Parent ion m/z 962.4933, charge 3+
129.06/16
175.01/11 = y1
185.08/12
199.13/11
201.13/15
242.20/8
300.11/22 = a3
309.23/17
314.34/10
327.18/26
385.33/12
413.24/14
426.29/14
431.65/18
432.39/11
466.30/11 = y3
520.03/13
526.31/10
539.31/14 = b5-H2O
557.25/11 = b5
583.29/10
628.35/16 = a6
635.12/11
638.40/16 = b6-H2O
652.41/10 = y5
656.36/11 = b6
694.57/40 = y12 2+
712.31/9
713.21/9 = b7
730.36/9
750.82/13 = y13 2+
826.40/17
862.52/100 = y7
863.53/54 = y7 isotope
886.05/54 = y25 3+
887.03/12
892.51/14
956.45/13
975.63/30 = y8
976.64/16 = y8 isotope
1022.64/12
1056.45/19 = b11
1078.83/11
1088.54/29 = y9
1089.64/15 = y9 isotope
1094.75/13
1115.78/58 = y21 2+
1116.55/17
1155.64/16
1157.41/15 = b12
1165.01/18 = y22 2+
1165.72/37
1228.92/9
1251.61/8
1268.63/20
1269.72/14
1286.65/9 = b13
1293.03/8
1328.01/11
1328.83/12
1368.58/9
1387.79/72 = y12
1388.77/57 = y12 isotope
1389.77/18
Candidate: ETPTQVGNGGDTEVLPCVLLPLADKYR
Assignment confidence: very strong
Could also be: -
Mods: none | Theoretical neutral mass: 2884.4641 Da | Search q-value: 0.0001 | Organism: Mus musculus | Observed mass: 2884.458 Da

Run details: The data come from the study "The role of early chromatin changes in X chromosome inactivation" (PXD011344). Species: Mus musculus. Experimental condition: strain: TX1072 female embryonic stem cell line or derived clone; material: embryonic stem cell nuclear extract; extract: anti-FLAG immunoprecipitation, on-bead digest. Proteins were proteolysed with trypsin. Setup: Orbitrap Fusion, HCD. The fragment scans are low resolution (about ±0.5 m/z).